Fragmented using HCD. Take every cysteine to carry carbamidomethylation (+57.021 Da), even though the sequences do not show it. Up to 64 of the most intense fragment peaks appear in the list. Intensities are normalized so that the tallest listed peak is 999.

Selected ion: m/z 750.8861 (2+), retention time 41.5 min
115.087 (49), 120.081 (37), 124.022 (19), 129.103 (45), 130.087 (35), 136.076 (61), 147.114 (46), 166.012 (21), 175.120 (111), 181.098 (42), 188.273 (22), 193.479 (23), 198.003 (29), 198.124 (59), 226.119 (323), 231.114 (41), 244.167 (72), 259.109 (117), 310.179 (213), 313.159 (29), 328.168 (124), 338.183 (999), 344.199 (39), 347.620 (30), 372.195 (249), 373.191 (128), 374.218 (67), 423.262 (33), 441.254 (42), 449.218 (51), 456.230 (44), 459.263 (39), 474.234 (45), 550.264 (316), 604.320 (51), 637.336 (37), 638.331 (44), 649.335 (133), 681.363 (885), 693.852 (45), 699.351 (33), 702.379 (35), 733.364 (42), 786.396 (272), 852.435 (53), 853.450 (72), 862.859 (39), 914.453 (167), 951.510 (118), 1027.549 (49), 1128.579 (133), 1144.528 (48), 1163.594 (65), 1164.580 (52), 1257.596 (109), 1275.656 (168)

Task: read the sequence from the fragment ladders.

The precursor ion at m/z 750.8861 carries charge 2+, so its neutral mass is 1499.758 Da.

With water plus a proton (19.018) as the starting point, the y ladder from the C-terminus reads:
y1 175.120: +156.102 = R
y2 338.183: +163.063 = Y
y4 550.264: +212.081 = a gap consistent with D + P
y5 649.335: +99.071 = V
y6 786.396: +137.061 = H
y7 914.453: +128.057 = Q
y8 1027.549: +113.096 = L/I
y9 1128.579: +101.030 = T
y10 1275.656: +147.077 = F
Delta (MH+ - last y): 225.11 = a gap consistent with P + Q

b ions, from the N-terminus, starting at a proton (1.007):
b2 226.119: +225.112 = a gap consistent with P + Q
b3 373.191: +147.072 = F
b4 474.234: +101.043 = T
b 852.435: +378.201 = a stretch of undetermined residues
b 951.510: +99.075 = V
b 1163.594: +212.084 = a gap consistent with D + P
From the last b ion to the whole peptide (MH+ - H2O): 319.16 = a gap consistent with R + Y

What the steps support is (225.112 Da)FTLQHV(212.084 Da)YR; they leave the rest open. Each L may be isoleucine.

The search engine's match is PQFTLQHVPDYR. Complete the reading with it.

225.112 = PQ (calculated 225.111)
212.084 = PD (calculated 212.080)
Calculated mass 1499.752 Da; observed 1499.758 Da.

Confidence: 99%
Matched peaks: 175.120 = y1, 338.183 = y2, 550.264 = y4, 649.335 = y5, 786.396 = y6, 914.453 = y7, 1027.549 = y8, 1128.579 = y9, 1275.656 = y10, 638.331 = y10(2+), 226.119 = b2, 373.191 = b3, 474.234 = b4, 852.435 = b7, 951.510 = b8, 1163.594 = b10, 449.218 = y7-17(2+), 693.852 = y11-17(2+), 456.230 = b4-18, 198.124 = a2, 120.081 = imm(F), 136.076 = imm(Y)